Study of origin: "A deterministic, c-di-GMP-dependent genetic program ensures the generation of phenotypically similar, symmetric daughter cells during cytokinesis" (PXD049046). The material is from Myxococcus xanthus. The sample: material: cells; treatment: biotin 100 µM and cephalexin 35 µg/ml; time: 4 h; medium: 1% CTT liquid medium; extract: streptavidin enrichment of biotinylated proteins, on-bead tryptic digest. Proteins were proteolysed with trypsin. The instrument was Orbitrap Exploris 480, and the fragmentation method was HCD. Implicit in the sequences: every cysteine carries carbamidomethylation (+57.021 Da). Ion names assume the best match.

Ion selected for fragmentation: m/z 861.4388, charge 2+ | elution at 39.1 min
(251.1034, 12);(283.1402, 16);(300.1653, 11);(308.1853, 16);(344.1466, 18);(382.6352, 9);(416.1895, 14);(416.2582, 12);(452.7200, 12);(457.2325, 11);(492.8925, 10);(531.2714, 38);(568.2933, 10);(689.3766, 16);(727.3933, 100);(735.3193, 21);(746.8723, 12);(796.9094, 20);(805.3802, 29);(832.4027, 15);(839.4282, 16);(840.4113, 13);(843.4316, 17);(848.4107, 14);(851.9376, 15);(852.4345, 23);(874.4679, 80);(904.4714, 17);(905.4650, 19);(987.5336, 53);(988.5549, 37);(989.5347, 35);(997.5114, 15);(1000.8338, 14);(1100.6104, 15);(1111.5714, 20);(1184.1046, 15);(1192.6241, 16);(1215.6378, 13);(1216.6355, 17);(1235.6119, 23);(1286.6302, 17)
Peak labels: 531.27: y4, 727.39: y6, 874.47: y7, 987.53: y8, 1100.61: y9, 1215.64: y10, 735.32: b6, 848.41: b7, 251.10: a2, 852.43: p-18^2, 344.15: int. LDD, 457.23: int. LDDL, 1216.64: y10 isotope
Sequence: DYLDDLLFPVPMQR (high)
Modified residues: none; Formula: C79H120N18O23S; Calculated mass: 1720.8494 Da; Precursor mass error: +7.9 ppm; Explained intensity: 46%; Cleavages seen: 6 of 13; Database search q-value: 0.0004; Observed mass: 1720.863 Da; Order not shown by the fragments: D1-D4, P9-V10, P11-R14